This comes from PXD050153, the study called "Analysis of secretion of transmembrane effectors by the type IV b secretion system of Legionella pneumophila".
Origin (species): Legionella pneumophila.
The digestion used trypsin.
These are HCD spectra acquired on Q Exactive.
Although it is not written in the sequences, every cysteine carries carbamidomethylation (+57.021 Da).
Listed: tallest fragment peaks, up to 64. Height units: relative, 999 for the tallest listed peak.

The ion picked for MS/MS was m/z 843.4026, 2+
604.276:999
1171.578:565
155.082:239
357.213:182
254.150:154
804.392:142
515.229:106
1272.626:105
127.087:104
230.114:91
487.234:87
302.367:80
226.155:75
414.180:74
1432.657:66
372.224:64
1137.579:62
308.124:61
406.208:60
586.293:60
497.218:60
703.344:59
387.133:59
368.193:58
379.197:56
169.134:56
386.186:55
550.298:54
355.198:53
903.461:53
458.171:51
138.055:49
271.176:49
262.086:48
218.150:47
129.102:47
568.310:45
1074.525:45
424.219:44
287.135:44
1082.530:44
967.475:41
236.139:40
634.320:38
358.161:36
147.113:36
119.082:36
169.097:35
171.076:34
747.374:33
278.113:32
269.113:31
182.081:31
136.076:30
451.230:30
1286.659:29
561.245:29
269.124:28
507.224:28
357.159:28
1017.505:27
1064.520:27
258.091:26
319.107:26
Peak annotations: 127.087 (a2), 129.102 (y1-H2O), 147.113 (y1), 155.082 (b2), 218.150 (y2), 226.155 (a3), 236.139 (b3-H2O), 254.150 (b3), 258.091 (int PC), 262.086 (int CT), 269.124 (int PGN), 357.159 (int PVC), 368.193 (int PGNV), 386.186 (a4), 387.133 (int PCE), 414.180 (b4), 458.171 (int PCEA), 487.234 (a5), 497.218 (b5-H2O), 507.224 (y4), 515.229 (b5), 568.310 (int PGNVTV), 586.293 (y11++), 604.276 (y5), 703.344 (y6), 804.392 (y7), 903.461 (y8), 1017.505 (y9), 1064.520 (b11-H2O), 1074.525 (y10), 1082.530 (b11), 1171.578 (y11), 1272.626 (y12), 1432.657 (y13)
Hits:
1. GPVCTPGNVTVPCEAK (confidence 99%)
PTMs: only the fixed ones
Elemental formula: C70H116N20O24S2
Calculated mass: 1684.7913 Da
Mass error: -0.4 ppm
Share of listed intensity explained: 71%
Backbone bonds with an ion: 13 of 15
Cleavage: one end was not made by the enzyme